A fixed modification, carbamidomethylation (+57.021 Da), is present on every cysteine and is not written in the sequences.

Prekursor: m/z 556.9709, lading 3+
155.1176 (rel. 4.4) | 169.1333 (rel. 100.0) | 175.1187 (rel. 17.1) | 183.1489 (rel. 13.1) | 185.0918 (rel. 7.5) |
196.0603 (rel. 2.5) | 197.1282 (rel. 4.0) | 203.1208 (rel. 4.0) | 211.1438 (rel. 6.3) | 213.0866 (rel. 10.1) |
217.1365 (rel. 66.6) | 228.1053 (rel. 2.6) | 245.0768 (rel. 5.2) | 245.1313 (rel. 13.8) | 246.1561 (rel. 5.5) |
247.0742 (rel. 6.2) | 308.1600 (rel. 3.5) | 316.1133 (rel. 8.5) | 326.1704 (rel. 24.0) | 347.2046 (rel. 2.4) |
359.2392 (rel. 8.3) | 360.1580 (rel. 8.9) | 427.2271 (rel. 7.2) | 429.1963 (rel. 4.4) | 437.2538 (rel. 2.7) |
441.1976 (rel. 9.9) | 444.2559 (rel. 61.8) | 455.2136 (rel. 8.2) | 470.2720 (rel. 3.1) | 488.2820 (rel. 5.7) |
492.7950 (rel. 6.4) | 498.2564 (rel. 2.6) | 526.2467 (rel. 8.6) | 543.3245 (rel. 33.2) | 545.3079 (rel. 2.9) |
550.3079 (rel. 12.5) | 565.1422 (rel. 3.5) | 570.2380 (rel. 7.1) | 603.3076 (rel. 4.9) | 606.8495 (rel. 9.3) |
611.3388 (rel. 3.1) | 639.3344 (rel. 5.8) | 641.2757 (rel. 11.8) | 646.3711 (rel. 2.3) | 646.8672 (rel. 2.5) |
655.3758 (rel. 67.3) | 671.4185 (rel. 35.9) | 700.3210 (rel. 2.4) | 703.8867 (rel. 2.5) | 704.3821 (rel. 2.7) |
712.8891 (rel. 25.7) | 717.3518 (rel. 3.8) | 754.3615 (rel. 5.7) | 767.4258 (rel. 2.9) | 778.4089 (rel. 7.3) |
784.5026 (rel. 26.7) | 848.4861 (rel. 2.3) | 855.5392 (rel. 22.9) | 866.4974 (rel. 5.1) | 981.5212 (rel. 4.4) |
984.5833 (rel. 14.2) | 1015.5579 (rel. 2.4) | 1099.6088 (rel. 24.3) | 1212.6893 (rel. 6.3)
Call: LMDPLDEALKVPATR (confident)
Modified residues: none; Backbone bonds with an ion: 13 of 14; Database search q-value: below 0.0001; Source protein: Fe-S metabolism associated family protein (SPO2165, Q5LRG3); Taxon: Ruegeria pomeroyi; Order not shown by the fragments: A13-T14
Assigned peaks:
155.1176 (rel. 4.4) = ? | 169.1333 (rel. 100.0) = int(VP-CO) | 175.1187 (rel. 17.1) = y1 | 183.1489 (rel. 13.1) = int(PL-CO) | 185.0918 (rel. 7.5) = int(DP-CO) |
196.0603 (rel. 2.5) = ? | 197.1282 (rel. 4.0) = int(VP) | 203.1208 (rel. 4.0) = ? | 211.1438 (rel. 6.3) = int(PL) | 213.0866 (rel. 10.1) = int(DP) |
217.1365 (rel. 66.6) = a2 | 228.1053 (rel. 2.6) = ? | 245.0768 (rel. 5.2) = int(DE) | 245.1313 (rel. 13.8) = b2 | 246.1561 (rel. 5.5) = ? |
247.0742 (rel. 6.2) = int(MD) | 308.1600 (rel. 3.5) = ? | 316.1133 (rel. 8.5) = int(DEA) | 326.1704 (rel. 24.0) = int(DPL) | 347.2046 (rel. 2.4) = y3 |
359.2392 (rel. 8.3) = ? | 360.1580 (rel. 8.9) = b3 | 427.2271 (rel. 7.2) = y4-NH3 | 429.1963 (rel. 4.4) = int(LDEA) | 437.2538 (rel. 2.7) = y12³⁺ |
441.1976 (rel. 9.9) = int(DPLD) | 444.2559 (rel. 61.8) = y4 | 455.2136 (rel. 8.2) = int(PLDE) | 470.2720 (rel. 3.1) = ? | 488.2820 (rel. 5.7) = ? |
492.7950 (rel. 6.4) = y9²⁺ | 498.2564 (rel. 2.6) = ? | 526.2467 (rel. 8.6) = int(PLDEA) | 543.3245 (rel. 33.2) = y5 | 545.3079 (rel. 2.9) = ? |
550.3079 (rel. 12.5) = y10²⁺ | 565.1422 (rel. 3.5) = ? | 570.2380 (rel. 7.1) = ? | 603.3076 (rel. 4.9) = ? | 606.8495 (rel. 9.3) = y11²⁺ |
611.3388 (rel. 3.1) = ? | 639.3344 (rel. 5.8) = int(PLDEAL) | 641.2757 (rel. 11.8) = ? | 646.3711 (rel. 2.3) = y12-H2O²⁺ | 646.8672 (rel. 2.5) = y12-NH3²⁺ |
655.3758 (rel. 67.3) = y12²⁺ | 671.4185 (rel. 35.9) = y6 | 700.3210 (rel. 2.4) = ? | 703.8867 (rel. 2.5) = y13-H2O²⁺ | 704.3821 (rel. 2.7) = y13-NH3²⁺ |
712.8891 (rel. 25.7) = y13²⁺ | 717.3518 (rel. 3.8) = ? | 754.3615 (rel. 5.7) = ? | 767.4258 (rel. 2.9) = ? | 778.4089 (rel. 7.3) = y14²⁺ |
784.5026 (rel. 26.7) = y7 | 848.4861 (rel. 2.3) = ? | 855.5392 (rel. 22.9) = y8 | 866.4974 (rel. 5.1) = ? | 981.5212 (rel. 4.4) = ? |
984.5833 (rel. 14.2) = y9 | 1015.5579 (rel. 2.4) = ? | 1099.6088 (rel. 24.3) = y10 | 1212.6893 (rel. 6.3) = y11

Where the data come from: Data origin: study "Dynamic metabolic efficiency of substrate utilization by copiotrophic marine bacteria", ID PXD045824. The study covers Alteromonas macleodii and Ruegeria pomeroyi DSS-3. Experimental condition: strain: DSS-3; material: cells; medium: acetate. Protease: trypsin. MS instrument: Orbitrap Fusion.